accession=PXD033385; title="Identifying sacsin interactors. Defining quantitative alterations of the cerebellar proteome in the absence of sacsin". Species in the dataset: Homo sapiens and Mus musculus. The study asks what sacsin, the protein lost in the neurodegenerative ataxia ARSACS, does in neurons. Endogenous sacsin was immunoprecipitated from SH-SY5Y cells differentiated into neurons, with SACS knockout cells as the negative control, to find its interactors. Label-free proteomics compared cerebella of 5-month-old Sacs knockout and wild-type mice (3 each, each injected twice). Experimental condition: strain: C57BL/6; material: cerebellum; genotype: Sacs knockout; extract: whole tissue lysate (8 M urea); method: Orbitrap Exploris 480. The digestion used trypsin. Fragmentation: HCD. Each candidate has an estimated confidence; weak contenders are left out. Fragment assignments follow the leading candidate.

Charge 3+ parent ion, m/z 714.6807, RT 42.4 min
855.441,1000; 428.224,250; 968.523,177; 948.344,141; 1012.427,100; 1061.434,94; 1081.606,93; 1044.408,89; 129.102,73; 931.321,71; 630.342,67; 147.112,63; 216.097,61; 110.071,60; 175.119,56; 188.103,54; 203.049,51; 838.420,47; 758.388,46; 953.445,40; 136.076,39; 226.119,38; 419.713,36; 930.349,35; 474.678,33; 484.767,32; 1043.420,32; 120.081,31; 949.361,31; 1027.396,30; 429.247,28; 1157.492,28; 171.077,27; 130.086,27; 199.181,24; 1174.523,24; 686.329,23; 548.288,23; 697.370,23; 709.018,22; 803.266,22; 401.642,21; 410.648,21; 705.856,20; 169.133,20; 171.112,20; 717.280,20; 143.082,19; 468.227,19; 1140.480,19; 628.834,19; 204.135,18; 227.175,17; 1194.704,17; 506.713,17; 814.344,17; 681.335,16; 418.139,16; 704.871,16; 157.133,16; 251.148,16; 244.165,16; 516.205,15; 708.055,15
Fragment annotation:
* 175.119 = y1
* 630.342 = y5
* 758.388 = y6
* 855.441 = y7
* 428.224 = y7++
* 968.523 = y8
* 484.767 = y8++
* 1081.606 = y9
* 1194.704 = y10
* 216.097 = b2
* 516.205 = b5
* 717.280 = b7
* 948.344 = b9
* 1061.434 = b10
* 1174.523 = b11
* 838.420 = y7-NH3
* 419.713 = y7-NH3++
* 704.871 = y12-NH3++
* 803.266 = b8-NH3
* 930.349 = b9-H2O
* 931.321 = b9-NH3
* 1043.420 = b10-H2O
* 1044.408 = b10-NH3
* 1157.492 = b11-NH3
* 188.103 = a2
* 709.018 = precursor-NH3+++
* 199.181 = int II-CO
* 226.119 = int PQ
* 227.175 = int II
* 681.335 = int PQNQVN
Candidate peptides:
- NTNDANSCQIIIPQNQVNR: high, 99%
Modifications: none; Calculated monoisotopic mass: 2141.0284 Da; Precursor error: -3.8 ppm; Backbone bonds with an ion: 10 of 18; Order not shown by the fragments: N1-T2, N3-A5, N6-S7, C8-Q9, N15-N18